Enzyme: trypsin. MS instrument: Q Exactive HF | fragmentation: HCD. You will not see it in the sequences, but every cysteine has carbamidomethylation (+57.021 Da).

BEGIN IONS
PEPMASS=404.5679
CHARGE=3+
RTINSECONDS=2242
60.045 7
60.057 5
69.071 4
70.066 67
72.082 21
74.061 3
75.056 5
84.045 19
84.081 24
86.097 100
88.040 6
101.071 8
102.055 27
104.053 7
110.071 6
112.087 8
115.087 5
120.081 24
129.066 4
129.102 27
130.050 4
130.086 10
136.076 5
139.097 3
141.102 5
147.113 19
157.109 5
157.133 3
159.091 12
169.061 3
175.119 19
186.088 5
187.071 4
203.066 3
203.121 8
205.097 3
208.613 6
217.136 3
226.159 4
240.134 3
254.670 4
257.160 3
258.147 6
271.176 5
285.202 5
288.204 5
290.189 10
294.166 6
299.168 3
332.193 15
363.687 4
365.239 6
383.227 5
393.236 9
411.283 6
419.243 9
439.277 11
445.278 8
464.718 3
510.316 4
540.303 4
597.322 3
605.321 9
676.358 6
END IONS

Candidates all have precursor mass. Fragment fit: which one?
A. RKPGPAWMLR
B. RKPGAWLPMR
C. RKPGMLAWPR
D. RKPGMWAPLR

A, which is RKPGPAWMLR. b and y ions matched to peaks: 7 for A, 4 for B, 3 for C and 4 for D.

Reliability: 99%
Matched peaks: {"86.097": "immonium L/I", "70.066": "immonium P", "84.081": "immonium K-17", "175.119": "y1", "159.091": "immonium W", "439.277": "b4", "419.243": "y3", "605.321": "y4", "112.087": "immonium R-17", "104.053": "immonium M", "411.283": "a4", "676.358": "y5", "157.109": "y1-18", "285.202": "b2", "271.176": "y2-17", "288.204": "y2"}